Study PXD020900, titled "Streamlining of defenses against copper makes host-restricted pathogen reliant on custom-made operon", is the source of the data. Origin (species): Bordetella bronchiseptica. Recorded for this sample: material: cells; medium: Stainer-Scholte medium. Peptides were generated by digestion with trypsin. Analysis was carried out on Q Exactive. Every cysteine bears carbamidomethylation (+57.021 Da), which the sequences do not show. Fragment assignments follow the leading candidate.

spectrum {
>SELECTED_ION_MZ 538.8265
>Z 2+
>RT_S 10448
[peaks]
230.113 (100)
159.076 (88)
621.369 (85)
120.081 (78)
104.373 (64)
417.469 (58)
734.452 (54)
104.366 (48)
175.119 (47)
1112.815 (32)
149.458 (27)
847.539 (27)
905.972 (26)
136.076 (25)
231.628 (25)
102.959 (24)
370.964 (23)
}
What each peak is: 175.119 [y1] | 621.369 [y5] | 734.452 [y6] | 847.539 [y7] | 159.076 [b2] | 230.113 [b3] | 120.081 [Imm-F]
Shortlist:
  TGALLFVTVR: 0.99
Mods: none
Formula: C50H85N13O13
Calculated monoisotopic mass: 1075.6390 Da
Error: -0.5 ppm
Intensity explained: 58%
Cleavages seen: 5 of 9
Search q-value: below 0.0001
Protein match: Dehydratase MaoC metal-binding domain protein (L490_3901, A0ABR4RB27)
Protein positions: 116-125
Species: Bordetella bronchiseptica
Order not shown by the fragments: T1-G2, F6-V9